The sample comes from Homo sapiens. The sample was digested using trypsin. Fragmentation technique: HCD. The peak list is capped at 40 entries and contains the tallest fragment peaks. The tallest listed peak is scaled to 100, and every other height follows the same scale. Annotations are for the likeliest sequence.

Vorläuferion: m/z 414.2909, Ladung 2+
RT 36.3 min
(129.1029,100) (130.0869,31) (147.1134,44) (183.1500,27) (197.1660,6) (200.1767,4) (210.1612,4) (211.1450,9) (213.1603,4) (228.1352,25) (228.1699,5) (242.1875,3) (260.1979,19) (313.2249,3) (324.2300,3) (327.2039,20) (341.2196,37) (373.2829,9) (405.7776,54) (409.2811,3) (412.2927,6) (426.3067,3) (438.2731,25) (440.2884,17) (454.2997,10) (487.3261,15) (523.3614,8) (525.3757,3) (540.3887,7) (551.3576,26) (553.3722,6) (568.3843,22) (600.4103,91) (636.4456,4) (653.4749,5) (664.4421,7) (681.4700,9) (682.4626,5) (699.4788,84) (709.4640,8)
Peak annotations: y1 147.1134; y2 260.1979; y3 373.2829; y4 487.3261; y5 600.4103; y6 699.4788; b2 228.1699; b5 568.3843; b6 681.4700; y1-H2O 129.1029; y1-NH3 130.0869; y2-H2O 242.1875; b2-H2O 210.1612; b2-NH3 211.1450; b3-NH3 324.2300; b4-NH3 438.2731; b5-NH3 551.3576; b6-NH3 664.4421; a2 200.1767; a5 540.3887; a6 653.4749; p-NH3++ 405.7776; int(VL) 213.1603; int(LN) 228.1352; int(VLN) 327.2039; int(LNL) 341.2196; int(VLNL) 440.2884
Proposed sequence: KVLNLLK - 99%
Mods: none
Chemical formula: C39H74N10O9
Mass error: +3.9 ppm
Bond coverage: 6 of 6
Protein: Tyrosine-protein phosphatase non-receptor type 9 (PTPN9, P43378)
Position in protein: 170-176
Organism: Homo sapiens
Precursor neutral mass: 826.567 Da
Order not shown by the fragments: none